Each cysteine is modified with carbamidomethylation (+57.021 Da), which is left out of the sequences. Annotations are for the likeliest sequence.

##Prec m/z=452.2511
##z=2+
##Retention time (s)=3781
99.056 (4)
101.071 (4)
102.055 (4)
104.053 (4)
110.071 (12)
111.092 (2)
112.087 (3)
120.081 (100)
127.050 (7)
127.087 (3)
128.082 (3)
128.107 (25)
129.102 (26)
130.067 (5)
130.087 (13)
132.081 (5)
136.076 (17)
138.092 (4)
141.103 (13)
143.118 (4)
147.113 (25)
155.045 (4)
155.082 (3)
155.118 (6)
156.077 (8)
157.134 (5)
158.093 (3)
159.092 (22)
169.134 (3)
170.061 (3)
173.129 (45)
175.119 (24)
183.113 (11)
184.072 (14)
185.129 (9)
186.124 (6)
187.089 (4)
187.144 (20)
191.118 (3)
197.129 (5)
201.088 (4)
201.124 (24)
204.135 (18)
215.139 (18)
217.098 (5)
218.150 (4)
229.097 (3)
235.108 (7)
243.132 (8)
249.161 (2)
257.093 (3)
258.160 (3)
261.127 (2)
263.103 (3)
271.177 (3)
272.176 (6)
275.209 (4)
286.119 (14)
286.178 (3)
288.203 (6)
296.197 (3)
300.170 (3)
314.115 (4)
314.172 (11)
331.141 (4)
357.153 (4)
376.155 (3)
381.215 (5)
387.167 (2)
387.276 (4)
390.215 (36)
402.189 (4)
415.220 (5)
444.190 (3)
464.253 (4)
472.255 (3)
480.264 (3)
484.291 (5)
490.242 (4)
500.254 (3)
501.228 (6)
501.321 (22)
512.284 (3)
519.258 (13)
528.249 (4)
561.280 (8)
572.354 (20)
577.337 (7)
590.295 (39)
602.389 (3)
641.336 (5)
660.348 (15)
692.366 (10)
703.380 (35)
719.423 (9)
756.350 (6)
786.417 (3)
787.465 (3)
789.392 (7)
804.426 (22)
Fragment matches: 102.055: Imm-E, 129.102: y(1)-H2O, 130.087: y(1)-NH3, 147.113: y(1), 159.092: Imm-W, 173.129: a(2), 183.113: b(2)-H2O, 186.124: y(2)-H2O, 201.124: b(2), 204.135: y(2), 286.178: internal TLA, 296.197: b(3)-H2O, 314.172: internal LAE, 387.167: internal AEW, 390.215: y(3), 415.220: internal TLAE, 444.190: internal AEWG, 500.254: internal LAEW, 519.258: y(4), 590.295: y(5), 703.380: y(6), 786.417: y(7)-H2O, 804.426: y(7)
ID: VTLAEWGK (0.99)
Molecular formula: C42H66N10O12; Monoisotopic mass: 902.4862 Da; Mass error: +1.6 ppm; Matched intensity: 38%; Species: Bombyx mori; Order not fixed by the main ion series: none

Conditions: The sample analysed here came from Bombyx mori. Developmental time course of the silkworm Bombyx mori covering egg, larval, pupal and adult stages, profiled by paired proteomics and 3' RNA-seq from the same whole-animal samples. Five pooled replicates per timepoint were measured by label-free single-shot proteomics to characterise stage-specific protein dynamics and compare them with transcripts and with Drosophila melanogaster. Recorded for this sample: material: whole animal; time: pupa, day 3 post-pupation; stage: pupa. Proteolysis: trypsin. Spectra were acquired by HCD fragmentation; the instrument was Orbitrap Exploris 480.